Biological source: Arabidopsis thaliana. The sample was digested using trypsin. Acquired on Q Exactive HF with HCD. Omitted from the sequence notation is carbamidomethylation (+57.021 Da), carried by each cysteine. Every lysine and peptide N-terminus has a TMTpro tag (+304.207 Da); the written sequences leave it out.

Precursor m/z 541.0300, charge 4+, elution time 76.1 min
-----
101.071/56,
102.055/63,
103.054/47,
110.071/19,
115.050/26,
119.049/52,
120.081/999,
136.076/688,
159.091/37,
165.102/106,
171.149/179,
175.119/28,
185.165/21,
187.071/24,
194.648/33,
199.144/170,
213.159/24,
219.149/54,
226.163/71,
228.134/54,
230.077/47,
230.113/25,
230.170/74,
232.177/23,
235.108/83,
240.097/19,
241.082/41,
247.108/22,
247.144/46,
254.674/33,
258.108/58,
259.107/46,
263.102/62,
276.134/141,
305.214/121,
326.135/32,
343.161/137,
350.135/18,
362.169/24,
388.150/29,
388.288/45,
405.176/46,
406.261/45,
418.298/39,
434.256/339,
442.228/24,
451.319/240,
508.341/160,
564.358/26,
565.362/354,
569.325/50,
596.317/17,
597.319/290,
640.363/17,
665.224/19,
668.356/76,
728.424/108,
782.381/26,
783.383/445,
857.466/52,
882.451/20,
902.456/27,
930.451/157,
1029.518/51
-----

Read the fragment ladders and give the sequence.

The precursor, m/z 541.0300 with charge state 4+, has neutral mass 2160.091 Da.

y-ion series, C-terminus onward, starting at 19.018 (water plus a proton):
y1 451.319: +432.301 = K(+304.21)
y2 508.341: +57.022 = G
y3 565.362: +57.021 = G
y4 728.424: +163.062 = Y
y5 857.466: +129.042 = E
Whole peptide (MH+) minus the last y ion: 1303.63 = an unresolved gap

b series, N-terminal end first, starting from the mass of a proton (1.007):
b1 434.256: +433.249 = E with the terminal +304.21
b2 597.319: +163.063 = Y
b3 668.356: +71.037 = A
b4 783.383: +115.027 = D
b5 930.451: +147.068 = F
b6 1029.518: +99.067 = V

Across the two ladders, b 1029.518 to the complement of y 857.466: 275.12 = a gap (could be F + Q, in either order)

These singly charged ions give only part of the sequence: EYADFV<gap 275.12>EYGGK.

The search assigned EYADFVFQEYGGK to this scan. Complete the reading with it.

275.12 = FQ (calculated 275.127)
The whole peptide comes to 2160.102 Da, against 2160.091 measured.

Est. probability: 0.90
Annotated peaks: 451.319 y1 | 226.163 y1 2+ | 508.341 y2 | 254.674 y2 2+ | 565.362 y3 | 728.424 y4 | 857.466 y5 | 434.256 b1 | 597.319 b2 | 668.356 b3 | 783.383 b4 | 930.451 b5 | 1029.518 b6 | 406.261 a1 | 569.325 a2 | 640.363 a3 | 902.456 a5 | 115.050 internal-GG | 187.071 internal-AD | 219.149 internal-FV-CO | 230.113 internal-QE-CO | 235.108 internal-YA | 240.097 internal-QE-H2O | 247.144 internal-FV | 258.108 internal-QE | 263.102 internal-DF | 276.134 internal-FQ | 350.135 internal-YAD | 362.169 internal-DFV | 405.176 internal-FQE | 101.071 Q immonium | 102.055 E immonium | 120.081 F immonium | 136.076 Y immonium | 305.214 whole tag